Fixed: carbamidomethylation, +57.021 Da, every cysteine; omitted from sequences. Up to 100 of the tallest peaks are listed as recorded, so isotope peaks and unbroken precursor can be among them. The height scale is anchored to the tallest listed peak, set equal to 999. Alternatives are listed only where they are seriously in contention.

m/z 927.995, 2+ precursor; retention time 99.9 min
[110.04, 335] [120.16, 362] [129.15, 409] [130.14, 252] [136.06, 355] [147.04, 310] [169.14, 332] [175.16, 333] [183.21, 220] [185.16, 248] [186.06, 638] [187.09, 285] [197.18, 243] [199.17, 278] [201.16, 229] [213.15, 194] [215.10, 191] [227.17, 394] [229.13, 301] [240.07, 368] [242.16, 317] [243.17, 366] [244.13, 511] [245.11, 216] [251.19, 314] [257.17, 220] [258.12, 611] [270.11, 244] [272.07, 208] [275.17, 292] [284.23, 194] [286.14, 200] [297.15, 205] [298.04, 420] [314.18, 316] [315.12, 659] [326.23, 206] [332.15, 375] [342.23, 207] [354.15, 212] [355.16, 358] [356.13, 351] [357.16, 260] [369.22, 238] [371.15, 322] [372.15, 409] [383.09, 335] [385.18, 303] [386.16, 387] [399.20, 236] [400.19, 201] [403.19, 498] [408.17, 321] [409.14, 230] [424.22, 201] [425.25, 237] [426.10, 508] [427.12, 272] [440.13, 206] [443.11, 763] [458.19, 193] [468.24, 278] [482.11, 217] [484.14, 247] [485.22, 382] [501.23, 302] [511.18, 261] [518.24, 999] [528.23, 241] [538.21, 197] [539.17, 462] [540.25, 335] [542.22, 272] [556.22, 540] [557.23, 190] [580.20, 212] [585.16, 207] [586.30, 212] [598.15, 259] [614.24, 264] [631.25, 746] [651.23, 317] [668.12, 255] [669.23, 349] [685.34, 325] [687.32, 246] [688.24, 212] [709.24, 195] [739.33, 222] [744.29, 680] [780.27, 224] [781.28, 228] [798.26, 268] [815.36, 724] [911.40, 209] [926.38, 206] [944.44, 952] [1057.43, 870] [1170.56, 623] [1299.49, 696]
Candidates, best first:
  ANEQIELLEALLDQQK (prob. 99%)
PTMs: none | Monoisotopic mass: 1853.9735 Da | Share of listed intensity explained: 40% | Bond coverage: 14 of 15 | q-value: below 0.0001
Identified fragments: y1 = 147.04, b2 = 186.06, y2-18 = 257.17, y2 = 275.17, b3-17 = 298.04, b3 = 315.12, y3-18 = 385.18, y3 = 403.19, b4-17 = 426.10, b4 = 443.11, y4 = 518.24, a5 = 528.23, b5-18 = 538.21, b5-17 = 539.17, b5 = 556.22, b5 M+1 = 557.23, y5-17 = 614.24, y5 = 631.25, b6-17 = 668.12, b6 = 685.34, y6 = 744.29, b7-18 = 780.27, b7-17 = 781.28, b7 = 798.26, y7 = 815.36, b8 = 911.40, y8 = 944.44, y9 = 1057.43, y10 = 1170.56

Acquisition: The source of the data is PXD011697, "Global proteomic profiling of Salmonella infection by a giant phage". The sample was obtained from Salmonella phage SPN3US. Recorded for this sample: material: cells; medium: M9CA medium with glucose. Cleavage enzyme: trypsin. Which instrument? Orbitrap Fusion Lumos. Fragment m/z values are accurate only to about 0.5.